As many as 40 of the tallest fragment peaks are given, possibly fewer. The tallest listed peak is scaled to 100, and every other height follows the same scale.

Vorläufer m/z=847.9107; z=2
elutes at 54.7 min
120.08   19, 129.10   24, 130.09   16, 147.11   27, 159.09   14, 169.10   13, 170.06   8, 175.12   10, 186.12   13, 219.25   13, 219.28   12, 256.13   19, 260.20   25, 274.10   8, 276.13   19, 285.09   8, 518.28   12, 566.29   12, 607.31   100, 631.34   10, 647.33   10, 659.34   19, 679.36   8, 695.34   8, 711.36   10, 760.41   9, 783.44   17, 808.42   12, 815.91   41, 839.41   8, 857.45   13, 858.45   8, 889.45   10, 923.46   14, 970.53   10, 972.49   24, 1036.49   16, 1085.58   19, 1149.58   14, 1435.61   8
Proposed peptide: SGESK(cam)IM(ox)ELEEELK (prob. 0.75); or other (prob. 0.25)
Ion assignments: 147.11 -> y1, 260.20 -> y2, 518.28 -> y4, 647.33 -> y5, 760.41 -> y6, 889.45 -> y7, 1036.49 -> y8, 1149.58 -> y9, 711.36 -> y11 2+, 274.10 -> b3, 659.34 -> b6, 1435.61 -> b12, 129.10 -> y1-H2O, 130.09 -> y1-NH3, 972.49 -> y8-CH4SO, 1085.58 -> y9-CH4SO, 679.36 -> y11-CH4SO 2+, 631.34 -> a6, 815.91 -> parent-CH4SO 2+

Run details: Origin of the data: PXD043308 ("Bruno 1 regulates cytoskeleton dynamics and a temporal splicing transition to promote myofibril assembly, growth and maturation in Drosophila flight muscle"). This one is from Drosophila melanogaster. Conditions of this sample: material: flight muscle. Proteolytic enzyme: trypsin. Instrument: Q Exactive HF, HCD.